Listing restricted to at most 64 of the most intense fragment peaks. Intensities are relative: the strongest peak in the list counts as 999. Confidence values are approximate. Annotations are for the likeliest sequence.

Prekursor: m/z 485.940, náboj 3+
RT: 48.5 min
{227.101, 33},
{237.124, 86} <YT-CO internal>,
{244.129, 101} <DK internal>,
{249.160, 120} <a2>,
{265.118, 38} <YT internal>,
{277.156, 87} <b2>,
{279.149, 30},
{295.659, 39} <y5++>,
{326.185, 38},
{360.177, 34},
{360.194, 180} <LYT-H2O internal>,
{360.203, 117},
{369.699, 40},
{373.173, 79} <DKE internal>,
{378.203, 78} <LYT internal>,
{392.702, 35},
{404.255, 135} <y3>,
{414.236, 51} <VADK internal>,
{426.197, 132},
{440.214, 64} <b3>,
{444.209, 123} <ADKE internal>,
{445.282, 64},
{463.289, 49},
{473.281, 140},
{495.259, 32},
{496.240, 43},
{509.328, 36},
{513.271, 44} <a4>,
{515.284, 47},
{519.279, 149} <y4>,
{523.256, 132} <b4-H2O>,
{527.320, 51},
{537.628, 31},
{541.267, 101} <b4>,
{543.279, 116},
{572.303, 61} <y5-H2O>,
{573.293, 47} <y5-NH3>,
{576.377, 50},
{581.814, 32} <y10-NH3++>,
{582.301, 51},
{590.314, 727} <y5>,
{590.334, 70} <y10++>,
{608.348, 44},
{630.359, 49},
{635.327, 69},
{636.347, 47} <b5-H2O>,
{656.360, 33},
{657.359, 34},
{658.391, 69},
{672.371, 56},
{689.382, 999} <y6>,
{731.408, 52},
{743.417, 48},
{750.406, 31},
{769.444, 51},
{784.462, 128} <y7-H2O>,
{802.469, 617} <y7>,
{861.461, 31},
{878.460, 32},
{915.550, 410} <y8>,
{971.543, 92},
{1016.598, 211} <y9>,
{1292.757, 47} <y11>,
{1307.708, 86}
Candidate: YLYTLIVADKEK (confidence 0.99)
Chemical formula: C69H110N14O20
Monoisotopic mass: 1454.8021 Da
Matched intensity: 72%
Cleavages seen: 9 of 11
Measured neutral mass: 1454.798 Da
Order not shown by the fragments: K10-K12

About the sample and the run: Origin (species): Adineta vaga. Sample details: material: whole animal soluble protein extract. Enzymatic digestion was performed using trypsin. Instrument = timsTOF Pro.